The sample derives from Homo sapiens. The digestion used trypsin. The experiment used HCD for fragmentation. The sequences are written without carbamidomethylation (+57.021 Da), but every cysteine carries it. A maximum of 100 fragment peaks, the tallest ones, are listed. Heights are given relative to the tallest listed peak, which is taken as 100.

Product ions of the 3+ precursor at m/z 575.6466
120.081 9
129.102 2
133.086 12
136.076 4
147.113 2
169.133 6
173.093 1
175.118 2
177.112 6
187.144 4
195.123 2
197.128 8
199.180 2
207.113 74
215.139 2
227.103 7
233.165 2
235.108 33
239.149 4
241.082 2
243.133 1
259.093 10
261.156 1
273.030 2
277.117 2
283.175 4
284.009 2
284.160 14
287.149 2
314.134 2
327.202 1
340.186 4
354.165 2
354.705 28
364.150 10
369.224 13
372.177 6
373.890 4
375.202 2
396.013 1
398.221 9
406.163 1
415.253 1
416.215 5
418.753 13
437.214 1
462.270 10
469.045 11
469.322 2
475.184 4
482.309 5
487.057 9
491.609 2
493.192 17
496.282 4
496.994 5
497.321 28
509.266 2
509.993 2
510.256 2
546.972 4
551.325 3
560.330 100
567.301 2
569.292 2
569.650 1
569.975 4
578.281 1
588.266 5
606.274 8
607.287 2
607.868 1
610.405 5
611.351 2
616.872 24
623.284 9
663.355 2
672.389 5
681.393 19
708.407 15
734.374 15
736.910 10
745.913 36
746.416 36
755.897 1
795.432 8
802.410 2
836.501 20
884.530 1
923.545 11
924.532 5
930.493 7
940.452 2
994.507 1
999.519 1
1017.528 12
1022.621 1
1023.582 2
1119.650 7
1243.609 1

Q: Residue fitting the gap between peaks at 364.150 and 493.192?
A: Between the peaks lies a gap of 129.042, matching glutamate (E), for which the residue mass is 129.043.

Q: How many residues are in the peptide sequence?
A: 15 amino acid residues.

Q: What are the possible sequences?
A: SFEELPVSPEIPPRK [0.99]

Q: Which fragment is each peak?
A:
y10++ 560.330
a2 207.113
y13++ isotope 746.416
y13++ 745.913
b2 235.108
y4 497.321
y11++ 616.872
y7 836.501
y12++ 681.393
b4 493.192
PVS internal 284.160
y7++ 418.753
EE internal 259.093
b3 364.150
y13-H2O++ 736.910
y8++ 462.270
imm. F 120.081
b5 606.274
PV internal 197.128
y10 1119.650
PE internal 227.103
PV-CO internal 169.133
EEL internal 372.177
b5-H2O 588.266
y5 610.405
y12-H2O++ 672.389
ELP internal 340.186
precursor-NH3+++ 569.975
b4-H2O 475.184
y10-H2O++ 551.325
y1-H2O 129.102
SPE internal 314.134
EE-H2O internal 241.082
EEL-H2O internal 354.165
FE internal 277.117
PVSPE internal 510.256
EL-CO internal 215.139
y1 147.113
FEE internal 406.163
a5 578.281
y11-H2O++ 607.868
EL internal 243.133